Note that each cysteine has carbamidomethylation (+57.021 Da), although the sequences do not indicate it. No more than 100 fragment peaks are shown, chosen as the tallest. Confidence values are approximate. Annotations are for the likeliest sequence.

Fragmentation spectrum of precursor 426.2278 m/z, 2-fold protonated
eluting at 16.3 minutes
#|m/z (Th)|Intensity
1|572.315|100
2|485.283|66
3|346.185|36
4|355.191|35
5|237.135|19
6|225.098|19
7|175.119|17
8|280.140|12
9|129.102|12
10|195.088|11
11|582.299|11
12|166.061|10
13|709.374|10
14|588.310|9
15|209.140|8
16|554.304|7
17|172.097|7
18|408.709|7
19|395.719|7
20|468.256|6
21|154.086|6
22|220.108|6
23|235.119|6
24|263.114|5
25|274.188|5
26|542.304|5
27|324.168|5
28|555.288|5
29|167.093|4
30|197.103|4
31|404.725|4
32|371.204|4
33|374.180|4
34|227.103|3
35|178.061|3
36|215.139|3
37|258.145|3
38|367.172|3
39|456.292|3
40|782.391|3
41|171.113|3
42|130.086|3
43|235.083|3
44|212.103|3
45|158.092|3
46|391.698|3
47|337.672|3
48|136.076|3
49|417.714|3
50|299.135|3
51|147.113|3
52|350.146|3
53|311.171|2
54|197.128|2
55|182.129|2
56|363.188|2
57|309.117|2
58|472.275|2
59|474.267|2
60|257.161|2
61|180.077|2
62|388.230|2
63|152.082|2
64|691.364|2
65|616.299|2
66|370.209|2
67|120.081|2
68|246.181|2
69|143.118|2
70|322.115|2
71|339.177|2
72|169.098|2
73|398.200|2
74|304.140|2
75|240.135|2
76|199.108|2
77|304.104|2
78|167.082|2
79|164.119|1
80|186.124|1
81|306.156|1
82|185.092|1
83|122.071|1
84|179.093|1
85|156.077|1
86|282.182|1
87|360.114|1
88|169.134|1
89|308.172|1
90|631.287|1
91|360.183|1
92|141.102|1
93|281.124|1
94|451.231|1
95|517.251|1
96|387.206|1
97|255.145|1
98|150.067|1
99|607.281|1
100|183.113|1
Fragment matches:
y1-17	158.092
internal-SP-18	167.082
y1	175.119
internal-SP	185.092
internal-HS-28	197.103
internal-PN	212.103
internal-HS	225.098
y2-17	257.161
y2	274.188
b2	280.140
b5-17^2	281.124
internal-SPN	299.135
internal-PNV	311.171
y6-18^2	346.185
y6^2	355.191
b3	367.172
y3-17	371.204
y3	388.230
internal-SPNV	398.200
parent-17^2	417.714
y4-17	468.256
y4	485.283
y5-18	554.304
y5-17	555.288
y5	572.315
y6-18	691.364
y6	709.374
Leading candidate: (carb)-VHSPNVR
Certainty: firm
Modified residues: carbamylation on the N-terminus
Mass error: +0.1 ppm
Intensity explained: 59%
Source protein: AMP deaminase 2 (AMPD2, Q01433)
Protein positions: 509-515

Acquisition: The sample analysed here came from Homo sapiens. Recorded for this sample: clinical group: histologically normal; time: adult; material: CD4+ T cells; extract: basic reversed-phase peptide fractionation; method: basic reversed-phase fractionation, LTQ Orbitrap Elite; fraction: 09. Digestion: trypsin. Ions fragmented via HCD.